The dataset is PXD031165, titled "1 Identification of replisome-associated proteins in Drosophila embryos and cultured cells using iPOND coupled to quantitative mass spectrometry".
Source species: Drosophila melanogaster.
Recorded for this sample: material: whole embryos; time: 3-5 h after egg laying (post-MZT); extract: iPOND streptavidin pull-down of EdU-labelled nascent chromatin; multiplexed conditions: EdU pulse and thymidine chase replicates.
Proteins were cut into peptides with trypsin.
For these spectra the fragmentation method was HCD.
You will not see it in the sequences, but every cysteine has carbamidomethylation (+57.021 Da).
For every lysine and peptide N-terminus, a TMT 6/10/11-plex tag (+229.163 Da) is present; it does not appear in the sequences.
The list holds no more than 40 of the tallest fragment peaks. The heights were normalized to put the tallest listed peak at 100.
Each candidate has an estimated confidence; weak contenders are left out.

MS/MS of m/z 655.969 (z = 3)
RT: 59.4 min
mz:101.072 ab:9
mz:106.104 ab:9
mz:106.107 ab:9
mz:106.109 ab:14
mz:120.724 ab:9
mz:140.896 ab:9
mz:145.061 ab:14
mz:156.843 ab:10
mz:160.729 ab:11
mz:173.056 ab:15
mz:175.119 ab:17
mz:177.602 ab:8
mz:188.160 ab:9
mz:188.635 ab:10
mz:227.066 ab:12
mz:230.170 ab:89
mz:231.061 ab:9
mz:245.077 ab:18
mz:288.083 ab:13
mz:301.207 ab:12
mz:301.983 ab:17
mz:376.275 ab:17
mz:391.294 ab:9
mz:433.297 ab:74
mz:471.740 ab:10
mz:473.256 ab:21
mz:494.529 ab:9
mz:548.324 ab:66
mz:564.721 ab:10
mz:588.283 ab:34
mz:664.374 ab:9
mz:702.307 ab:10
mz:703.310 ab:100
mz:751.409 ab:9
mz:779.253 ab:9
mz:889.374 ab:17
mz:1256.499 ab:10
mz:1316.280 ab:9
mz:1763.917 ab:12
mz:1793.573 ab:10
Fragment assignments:
- 145.061: GD-CO internal
- 173.056: GD internal
- 227.066: DE-H2O internal
- 230.170: tag ion
- 231.061: DD internal
- 245.077: DE internal
- 288.083: GDD internal
- 301.207: b1
- 376.275: y1
- 433.297: y2
- 473.256: b3
- 548.324: y3
- 588.283: b4
- 703.310: b5
- 889.374: b7
Candidate sequences:
  AGDDDADGDEDIDGK, 99%
Elemental formula: C73[13C]8H126N18[15N]2O36
Monoisotopic mass: 1964.8853 Da
Bonds covered: 8 of 14
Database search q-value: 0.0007
Taxon: Drosophila melanogaster
Order taken from the database: G2-D3, A6-D7, G8-I12